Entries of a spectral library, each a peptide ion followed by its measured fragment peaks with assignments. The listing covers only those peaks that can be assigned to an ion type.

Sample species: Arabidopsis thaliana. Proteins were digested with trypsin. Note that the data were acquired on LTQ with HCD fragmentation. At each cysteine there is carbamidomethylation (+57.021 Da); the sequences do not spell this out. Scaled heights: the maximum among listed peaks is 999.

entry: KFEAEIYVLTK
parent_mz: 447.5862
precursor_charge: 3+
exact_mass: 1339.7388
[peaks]
[102.055,79] <immonium E>
[120.081,999] <immonium F>
[129.102,192] <y1-H2O+>
[130.086,134] <y1-NH3+>
[136.075,428] <immonium Y>
[147.112,268] <y1+>
[248.159,145] <y2+>
[361.244,292] <y3+>
[460.313,117] <y4+>
[605.290,125] <b5+>
[623.374,118] <y5+>
Posterior probability: 0.99

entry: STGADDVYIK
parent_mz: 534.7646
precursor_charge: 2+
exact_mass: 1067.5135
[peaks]
[101.071,374] <GA-CO internal>
[129.066,230] <GA internal>
[129.102,428] <y1-H2O+>
[130.086,247] <y1-NH3+>
[136.075,410] <immonium Y>
[147.112,472] <y1+>
[159.076,131] <TG internal>
[161.092,999] <a2+>
[171.076,238] <b2-H2O+>
[189.087,707] <b2+>
[228.097,293] <b3-H2O+>
[260.196,250] <y2+>
[263.139,413] <VY internal>
[423.260,345] <y3+>
[752.377,345] <y6+>
[823.417,194] <y7+>
[880.439,884] <y8+>
Posterior probability: 0.99

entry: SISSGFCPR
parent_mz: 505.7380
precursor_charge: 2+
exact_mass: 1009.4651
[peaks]
[120.081,104] <immonium F>
[133.043,116] <immonium C(cam)>
[173.128,999] <a2+>
[175.119,126] <y1+>
[201.123,212] <b2+>
[723.325,103] <y6+>
[810.355,522] <y7+>
Posterior probability: 0.99